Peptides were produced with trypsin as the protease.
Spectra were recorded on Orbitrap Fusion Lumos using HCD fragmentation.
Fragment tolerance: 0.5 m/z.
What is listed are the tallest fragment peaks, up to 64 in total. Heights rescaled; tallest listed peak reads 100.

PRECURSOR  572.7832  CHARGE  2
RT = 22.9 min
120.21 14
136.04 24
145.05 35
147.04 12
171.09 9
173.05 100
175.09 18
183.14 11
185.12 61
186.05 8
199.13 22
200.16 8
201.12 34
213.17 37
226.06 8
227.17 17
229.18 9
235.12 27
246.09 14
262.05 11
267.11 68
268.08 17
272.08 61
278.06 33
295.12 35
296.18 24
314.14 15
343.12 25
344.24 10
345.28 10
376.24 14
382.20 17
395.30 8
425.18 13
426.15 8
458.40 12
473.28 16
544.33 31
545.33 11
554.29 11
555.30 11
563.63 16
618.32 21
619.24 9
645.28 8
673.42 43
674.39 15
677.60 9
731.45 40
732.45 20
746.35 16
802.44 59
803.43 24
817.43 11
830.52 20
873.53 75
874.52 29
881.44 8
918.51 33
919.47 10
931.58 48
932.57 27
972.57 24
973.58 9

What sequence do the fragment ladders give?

The precursor at m/z 572.7832 with charge 2+ has a neutral mass of 1143.552 Da.

The y-ion series, read from the C-terminus, with a start of 19.018 (water plus a proton):
y1 175.09: +156.07 = R
y2 246.09: +71.00 = A
y3 345.28: +99.19 = V
y4 473.28: +128.00 = K/Q
y5 544.33: +71.05 = A
y6 673.42: +129.09 = E
y7 802.44: +129.02 = E
y8 873.53: +71.09 = A
y9 972.57: +99.04 = V
How far from the last y ion to MH+? 171.99 = a gap consistent with A + T, or D + G

Starting from a proton (1.007), the b series reads from the N-terminus:
b? 173.05: +172.04 = a gap consistent with A + T, or D + G
b? 272.08: +99.03 = V
b? 343.12: +71.04 = A

These singly charged ions give only part of the sequence: {172.04}VAEEA(K/Q)VAR.

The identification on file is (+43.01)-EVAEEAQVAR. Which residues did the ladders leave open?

(+43.01)-E accounts for the 172.04 gap (calc. 172.048).
Total: 1143.552 Da calculated, 1143.552 Da from the precursor.

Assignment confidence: 0.90
Ions assigned: a(1) (145.05) | b(1) (173.05) | y(1) (175.09) | y(2)-NH3 (229.18) | y(2) (246.09) | b(2) (272.08) | b(3) (343.12) | y(3) (345.28) | y(4) (473.28) | y(5) (544.33) | y(5) isotope (545.33) | y(6) (673.42) | y(6) isotope (674.39) | y(7) (802.44) | y(7) isotope (803.43) | y(8) (873.53) | y(8) isotope (874.52) | b(8)-H2O (881.44) | y(9) (972.57) | y(9) isotope (973.58)